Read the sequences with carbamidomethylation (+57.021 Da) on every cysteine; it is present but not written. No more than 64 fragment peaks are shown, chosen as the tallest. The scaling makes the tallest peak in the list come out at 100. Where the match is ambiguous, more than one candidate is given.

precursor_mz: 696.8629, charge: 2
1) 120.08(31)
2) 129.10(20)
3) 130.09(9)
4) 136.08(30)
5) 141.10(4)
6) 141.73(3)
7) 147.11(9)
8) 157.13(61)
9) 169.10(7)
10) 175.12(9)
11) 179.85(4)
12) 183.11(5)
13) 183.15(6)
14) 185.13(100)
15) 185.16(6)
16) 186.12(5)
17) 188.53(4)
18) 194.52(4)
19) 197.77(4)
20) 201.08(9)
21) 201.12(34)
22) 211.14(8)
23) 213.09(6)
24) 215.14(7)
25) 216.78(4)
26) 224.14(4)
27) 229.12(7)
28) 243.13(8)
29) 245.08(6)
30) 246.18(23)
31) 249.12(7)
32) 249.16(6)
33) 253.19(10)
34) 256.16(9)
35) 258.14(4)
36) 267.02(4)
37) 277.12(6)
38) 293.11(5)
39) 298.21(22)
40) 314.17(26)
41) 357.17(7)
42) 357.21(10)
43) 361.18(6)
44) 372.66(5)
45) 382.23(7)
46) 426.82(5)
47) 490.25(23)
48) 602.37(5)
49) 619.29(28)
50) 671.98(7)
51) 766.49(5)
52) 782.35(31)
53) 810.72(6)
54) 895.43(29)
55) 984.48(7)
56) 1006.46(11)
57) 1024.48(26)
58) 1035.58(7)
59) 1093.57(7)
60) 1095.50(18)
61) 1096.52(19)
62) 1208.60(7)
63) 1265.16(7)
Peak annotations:
147.11: y1
246.18: y2
490.25: y4
619.29: y5
782.35: y6
895.43: y7
1024.48: y8
1095.50: y9
1208.60: y10
185.13: b2
298.21: b3
129.10: y1-18
130.09: y1-17
357.21: y3-18
1006.46: y8-18
157.13: a2
201.08: int(AE)
201.12: int(EV-28)
215.14: int(EL-28)
229.12: int(EV)
243.13: int(EL)
256.16: int(ALA)
293.11: int(YE)
314.17: int(LAE)
136.08: Imm-Y
Candidates, best first:
1. LALAELYEDEVK - very high, 99%
PTMs: none | Precursor mass error: -5.1 ppm | Matched intensity: 69% | Species: Homo sapiens | Measured neutral mass: 1391.711 Da | Order not shown by the fragments: L1-A2, D9-E10

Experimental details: Organism: Homo sapiens. The fragmentation method was HCD.